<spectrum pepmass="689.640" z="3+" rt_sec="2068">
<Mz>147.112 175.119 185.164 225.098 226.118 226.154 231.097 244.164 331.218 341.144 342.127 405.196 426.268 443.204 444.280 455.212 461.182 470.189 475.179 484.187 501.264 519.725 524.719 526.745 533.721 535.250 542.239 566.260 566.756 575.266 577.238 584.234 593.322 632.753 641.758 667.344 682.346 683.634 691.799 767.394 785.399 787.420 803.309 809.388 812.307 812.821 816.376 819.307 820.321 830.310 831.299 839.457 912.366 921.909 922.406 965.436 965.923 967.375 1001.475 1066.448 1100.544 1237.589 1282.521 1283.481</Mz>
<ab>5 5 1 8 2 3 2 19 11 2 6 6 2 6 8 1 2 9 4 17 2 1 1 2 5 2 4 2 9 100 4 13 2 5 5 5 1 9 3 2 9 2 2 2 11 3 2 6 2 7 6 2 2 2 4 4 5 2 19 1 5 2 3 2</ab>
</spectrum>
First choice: HSSETC[Carbamidomethyl]QHVSEPEDLSPK (confidence 0.99)
PTMs: carbamidomethylation on C6; Molecular formula: C84H131N25O34S; Calculated mass: 2065.9011 Da; Matched intensity: 45%; Protein: Hemogen (HEMGN, Q9BXL5); Residues: 158-175; Taxon: Homo sapiens; Residues the ladder does not order: S3-Q7, P12-D14, L15-S16
Labelled peaks: 147.112 (y1), 244.164 (y2), 444.280 (y4), 785.399 (y7), 1001.475 (y9), 1100.544 (y10), 1237.589 (y11), 921.909 (y16^2+), 965.436 (y17^2+), 225.098 (b2), 830.310 (b7), 967.375 (b8), 484.187 (b8^2+), 1066.448 (b9), 533.721 (b9^2+), 577.238 (b10^2+), 1282.521 (b11), 641.758 (b11^2+), 812.307 (b14^2+), 912.366 (b16^2+), 226.154 (y2-18), 426.268 (y4-18), 767.394 (y7-18), 475.179 (b8-18^2+), 524.719 (b9-18^2+), 632.753 (b11-18^2+), 803.309 (b14-18^2+), 683.634 (p-18^3+), 231.097 (ET internal), 342.127 (PED internal), 455.212 (PEDL internal), 922.406 (y16^2+ isotope)

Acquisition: The sample was prepared from Homo sapiens. Sample details: strain: K562; treatment: none (nuclear proteome); extract: nuclear extract, FASP digest; method: label-free, SAX fractionation; fraction: SAX pH 8. Dissociation method: HCD.